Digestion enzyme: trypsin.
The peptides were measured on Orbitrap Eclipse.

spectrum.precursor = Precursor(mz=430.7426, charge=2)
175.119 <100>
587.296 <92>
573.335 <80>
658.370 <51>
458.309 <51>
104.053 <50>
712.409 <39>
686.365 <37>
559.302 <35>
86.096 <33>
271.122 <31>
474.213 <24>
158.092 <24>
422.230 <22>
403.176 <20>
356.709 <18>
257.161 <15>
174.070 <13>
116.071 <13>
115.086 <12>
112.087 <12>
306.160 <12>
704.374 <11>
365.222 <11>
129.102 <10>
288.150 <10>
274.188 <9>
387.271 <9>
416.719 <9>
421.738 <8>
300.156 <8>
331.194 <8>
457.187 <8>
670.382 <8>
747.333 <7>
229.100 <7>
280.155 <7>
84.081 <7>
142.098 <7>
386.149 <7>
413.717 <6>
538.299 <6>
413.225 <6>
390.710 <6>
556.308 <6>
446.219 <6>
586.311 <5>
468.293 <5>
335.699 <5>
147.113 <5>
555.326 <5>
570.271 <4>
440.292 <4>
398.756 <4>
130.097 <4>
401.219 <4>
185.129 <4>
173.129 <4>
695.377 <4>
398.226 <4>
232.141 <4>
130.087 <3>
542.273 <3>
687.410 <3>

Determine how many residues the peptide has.
Residues: 7.

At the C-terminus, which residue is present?
R = arginine.

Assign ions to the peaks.
86.096 = L/I immonium | 104.053 = M immonium | 112.087 = R-17 immonium | 158.092 = y1-17 | 175.119 = y1 | 185.129 = internal-AL | 257.161 = y2-17 | 271.122 = b2-17 | 274.188 = y2 | 288.150 = b2 | 300.156 = internal-DAL | 356.709 = y6-17(2+) | 365.222 = y6(2+) | 386.149 = b3-17 | 387.271 = y3 | 403.176 = b3 | 421.738 = precursor-18(2+) | 422.230 = precursor-17(2+) | 446.219 = a4 | 457.187 = b4-17 | 458.309 = y4 | 474.213 = b4 | 555.326 = y5-18 | 556.308 = y5-17 | 559.302 = a5 | 570.271 = b5-17 | 573.335 = y5 | 587.296 = b5 | 658.370 = a6 | 686.365 = b6 | 712.409 = y6-17

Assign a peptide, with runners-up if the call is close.
MRDALVR (prob. 99%)

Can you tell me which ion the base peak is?
Identity of m/z 175.119: y1 - the last residue (R), charge 1+.

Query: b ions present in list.
b2, b3, b4, b5 and b6.

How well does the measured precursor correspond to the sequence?
By calculation the m/z is 430.7422, which means an error of +1.0 ppm.